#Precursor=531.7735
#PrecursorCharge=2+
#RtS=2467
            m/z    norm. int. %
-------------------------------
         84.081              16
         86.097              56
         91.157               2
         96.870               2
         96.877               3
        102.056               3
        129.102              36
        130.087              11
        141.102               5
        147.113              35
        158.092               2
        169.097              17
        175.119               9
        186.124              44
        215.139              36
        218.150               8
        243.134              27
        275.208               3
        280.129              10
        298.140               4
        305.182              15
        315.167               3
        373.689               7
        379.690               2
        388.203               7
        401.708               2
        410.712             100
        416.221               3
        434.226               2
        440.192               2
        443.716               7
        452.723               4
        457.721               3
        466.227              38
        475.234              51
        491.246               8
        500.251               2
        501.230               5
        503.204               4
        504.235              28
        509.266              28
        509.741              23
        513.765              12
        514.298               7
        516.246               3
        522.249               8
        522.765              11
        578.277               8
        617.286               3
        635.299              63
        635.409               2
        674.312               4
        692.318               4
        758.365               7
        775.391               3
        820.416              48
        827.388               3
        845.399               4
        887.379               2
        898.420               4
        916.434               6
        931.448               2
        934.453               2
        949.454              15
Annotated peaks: [(84.081, "immonium K-NH3"), (86.097, "immonium L/I"), (102.056, "immonium E"), (129.102, "y1-H2O"), (130.087, "y1-NH3"), (147.113, "y1"), (215.139, "a2"), (218.150, "y2"), (243.134, "b2"), (305.182, "y3"), (315.167, "b6++"), (379.690, "b7++"), (401.708, "y8-H2O++"), (410.712, "y8++"), (434.226, "y4"), (466.227, "y9-H2O++"), (475.234, "y9++"), (491.246, "y5"), (522.765, "parent-H2O++"), (578.277, "y6"), (617.286, "y7-H2O"), (635.299, "y7"), (758.365, "b7"), (820.416, "y8"), (827.388, "b8-H2O"), (845.399, "b8"), (898.420, "b9-H2O"), (916.434, "b9"), (931.448, "y9-H2O"), (949.454, "y9")]
Likeliest peptide: IEK(+57.02)GSGESAK (more likely than not)
Measured neutral mass: 1061.532 Da

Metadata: Conditions of this sample: organism: Synechococcus; treatment: cyanophage infection. Digestion of the proteins employed trypsin. Precursors were fragmented using HCD; instrument: Q Exactive.